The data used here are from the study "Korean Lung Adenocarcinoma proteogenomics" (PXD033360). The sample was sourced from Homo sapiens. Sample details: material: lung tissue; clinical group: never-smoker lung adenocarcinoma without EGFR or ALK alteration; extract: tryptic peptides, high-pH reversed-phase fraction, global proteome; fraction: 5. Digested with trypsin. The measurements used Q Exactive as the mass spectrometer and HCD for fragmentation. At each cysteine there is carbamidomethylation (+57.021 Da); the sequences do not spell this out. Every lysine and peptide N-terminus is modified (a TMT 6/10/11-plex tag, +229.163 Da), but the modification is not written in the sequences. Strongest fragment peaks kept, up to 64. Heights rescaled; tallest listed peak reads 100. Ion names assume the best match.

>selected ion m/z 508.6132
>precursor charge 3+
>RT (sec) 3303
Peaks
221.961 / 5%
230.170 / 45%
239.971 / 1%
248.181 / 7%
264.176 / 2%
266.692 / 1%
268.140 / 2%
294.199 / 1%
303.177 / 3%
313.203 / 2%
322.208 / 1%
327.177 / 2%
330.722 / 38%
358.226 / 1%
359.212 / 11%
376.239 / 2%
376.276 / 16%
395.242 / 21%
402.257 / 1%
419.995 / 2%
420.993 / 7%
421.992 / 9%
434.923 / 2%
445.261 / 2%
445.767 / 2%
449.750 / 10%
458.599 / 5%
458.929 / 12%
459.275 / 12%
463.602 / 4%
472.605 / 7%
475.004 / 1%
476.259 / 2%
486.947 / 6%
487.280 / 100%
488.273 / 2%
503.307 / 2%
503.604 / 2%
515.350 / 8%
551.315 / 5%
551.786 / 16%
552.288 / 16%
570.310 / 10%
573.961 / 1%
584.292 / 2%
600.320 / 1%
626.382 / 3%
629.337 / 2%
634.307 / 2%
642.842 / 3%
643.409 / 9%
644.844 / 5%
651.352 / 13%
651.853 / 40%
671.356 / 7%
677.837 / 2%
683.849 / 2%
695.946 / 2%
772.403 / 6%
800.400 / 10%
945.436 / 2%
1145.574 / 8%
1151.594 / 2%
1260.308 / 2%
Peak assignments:
ion	m/z
y_1 +K	376.276
y_2++ +R	266.692
y_3++ +Q	330.722
y_4++ +E	395.242
y_5++ +T	445.767
b_1 +E	359.212
b_3 +QM[+15.9949]	634.307
y_2-NH3	515.350
y_3-NH3	643.409
y_3-NH3++	322.208
b_3-CH4SO	570.310
b_4-CH4SO	671.356
b_5-CH4SO	800.400
a_2	459.275
prec-CH4SO+++	487.280
cleaved tag	230.170
Assignment: EQM[+15.9949]TEQRK, confident
Mods: oxidation on M3; Elemental formula: C57[13C]8H112N16[15N]2O21S; Intensity explained: 55%; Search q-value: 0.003; Precursor neutral mass: 1522.818 Da